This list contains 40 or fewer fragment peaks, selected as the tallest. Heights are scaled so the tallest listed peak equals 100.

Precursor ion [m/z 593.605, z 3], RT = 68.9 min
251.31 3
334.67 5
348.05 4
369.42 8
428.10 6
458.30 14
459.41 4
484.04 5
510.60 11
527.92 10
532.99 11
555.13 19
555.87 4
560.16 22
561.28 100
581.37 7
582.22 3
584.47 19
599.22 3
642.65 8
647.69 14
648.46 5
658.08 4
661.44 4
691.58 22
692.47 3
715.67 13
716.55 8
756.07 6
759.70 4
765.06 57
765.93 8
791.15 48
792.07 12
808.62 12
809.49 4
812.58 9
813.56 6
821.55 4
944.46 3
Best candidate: YSFSDDTKS(ph)PLSVPR (0.98)
Explained intensity: 57%; Bond coverage: 8 of 14; Neutral mass: 1777.793 Da
Annotation: 561.28 = p-H3PO4+++; 765.06 = y13++; 691.58 = y12++; 647.69 = y11++; 458.30 = y4; 808.62 = y14++; 532.99 = y9++; 510.60 = y13+++; 369.42 = y7-H3PO4++; 642.65 = y12-H3PO4++; 581.37 = y10-H2O++; 484.04 = y9-H3PO4++; 334.67 = y6++; 661.44 = b11++; 555.87 = b10-H3PO4++; 759.70 = y14-H3PO4++; 459.41 = y4 isotope; 944.46 = b8

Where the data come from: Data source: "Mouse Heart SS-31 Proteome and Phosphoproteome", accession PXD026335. Organism: Mus musculus. Sample conditions: material: heart; extract: phosphopeptide enrichment (Fe-IMAC); method: LTQ Orbitrap Velos, CID ion trap MS/MS. Proteolytic enzyme: trypsin. Peptide fragmentation: CID. Expect fragment mass errors of up to 0.5 m/z.